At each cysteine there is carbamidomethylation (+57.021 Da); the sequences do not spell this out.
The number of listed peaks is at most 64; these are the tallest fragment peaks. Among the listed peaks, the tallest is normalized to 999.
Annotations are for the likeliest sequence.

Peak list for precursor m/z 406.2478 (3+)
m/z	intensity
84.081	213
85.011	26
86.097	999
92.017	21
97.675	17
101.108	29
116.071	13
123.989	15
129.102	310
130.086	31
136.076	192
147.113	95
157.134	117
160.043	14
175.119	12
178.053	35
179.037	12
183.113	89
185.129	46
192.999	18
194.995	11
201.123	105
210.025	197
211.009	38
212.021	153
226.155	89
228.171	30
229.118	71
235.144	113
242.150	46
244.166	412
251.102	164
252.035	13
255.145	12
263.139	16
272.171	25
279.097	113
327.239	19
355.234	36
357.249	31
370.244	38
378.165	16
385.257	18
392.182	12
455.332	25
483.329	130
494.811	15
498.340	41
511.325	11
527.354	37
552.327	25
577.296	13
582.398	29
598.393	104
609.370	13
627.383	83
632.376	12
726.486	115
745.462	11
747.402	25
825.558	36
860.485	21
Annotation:
mz,ion
84.081,imm. K-NH3
86.097,imm. L/I
101.108,imm. K
129.102,y1-H2O
130.086,y1-NH3
136.076,imm. Y
147.113,y1
201.123,a2
226.155,y2-H2O
228.171,int(VK)
229.118,b2
235.144,int(YV-CO)
242.150,int(AGL)
244.166,y2
251.102,int(DY-CO)
263.139,int(YV)
279.097,int(DY)
355.234,y7-NH3++
357.249,y3
370.244,int(KAGL)
378.165,int(DYV)
392.182,b3
494.811,y9++
527.354,y5
552.327,y10++
598.393,y6
726.486,y7
747.402,b7
825.558,y8
860.485,b8
Possible peptides:
1. LDYVKAGLLPK (0.99)
Chemical formula: C58H97N13O15 | Calculated mass: 1215.7227 Da | Matched intensity: 73% | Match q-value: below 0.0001

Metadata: The study covers Leishmania tarentolae and Trypanosoma cruzi cruzi. The protein sample was treated with trypsin for digestion. Note that the data were acquired on Q Exactive with HCD fragmentation.